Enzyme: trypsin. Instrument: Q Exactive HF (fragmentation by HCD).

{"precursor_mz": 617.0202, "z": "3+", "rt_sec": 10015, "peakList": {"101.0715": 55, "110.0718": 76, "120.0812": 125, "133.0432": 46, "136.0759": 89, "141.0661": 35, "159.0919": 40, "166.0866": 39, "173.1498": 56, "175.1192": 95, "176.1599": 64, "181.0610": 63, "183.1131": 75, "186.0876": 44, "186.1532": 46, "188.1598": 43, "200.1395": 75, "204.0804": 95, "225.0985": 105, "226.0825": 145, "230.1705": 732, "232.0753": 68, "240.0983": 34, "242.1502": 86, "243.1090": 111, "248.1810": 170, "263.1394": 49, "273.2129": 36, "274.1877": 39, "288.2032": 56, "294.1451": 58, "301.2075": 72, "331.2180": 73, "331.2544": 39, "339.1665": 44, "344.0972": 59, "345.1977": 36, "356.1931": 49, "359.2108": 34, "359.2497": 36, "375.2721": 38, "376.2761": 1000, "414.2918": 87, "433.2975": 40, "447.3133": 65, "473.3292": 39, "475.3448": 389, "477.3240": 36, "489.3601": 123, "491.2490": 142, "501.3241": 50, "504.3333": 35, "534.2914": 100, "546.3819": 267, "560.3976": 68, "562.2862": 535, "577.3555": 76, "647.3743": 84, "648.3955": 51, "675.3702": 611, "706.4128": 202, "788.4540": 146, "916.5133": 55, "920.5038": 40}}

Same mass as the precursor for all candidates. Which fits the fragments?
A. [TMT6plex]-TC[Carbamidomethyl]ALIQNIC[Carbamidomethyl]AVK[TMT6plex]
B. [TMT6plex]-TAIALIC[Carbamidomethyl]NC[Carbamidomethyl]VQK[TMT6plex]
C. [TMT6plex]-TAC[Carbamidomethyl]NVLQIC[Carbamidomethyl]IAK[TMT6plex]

[TMT6plex]-TC[Carbamidomethyl]ALIQNIC[Carbamidomethyl]AVK[TMT6plex], candidate A.

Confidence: confident
Annotated peaks: y1 (376.2761); intact tag (230.1705); b4 (675.3702); b3 (562.2862); y2 (475.3448); y3 (546.3819); y4 (706.4128); b5 (788.4540); b2 (491.2490); int. QN (243.1090); a3 (534.2914); int. C[Carbamidomethyl]A-CO (204.0804); int. IQ (242.1502); a4 (647.3743); b1 (331.2180); int. C[Carbamidomethyl]A (232.0753); imm(Q) (101.0715); b6 (916.5133); int. IQN (356.1931); imm(C(cam)) (133.0432); y4-NH3^2 (345.1977); y1-NH3 (359.2497)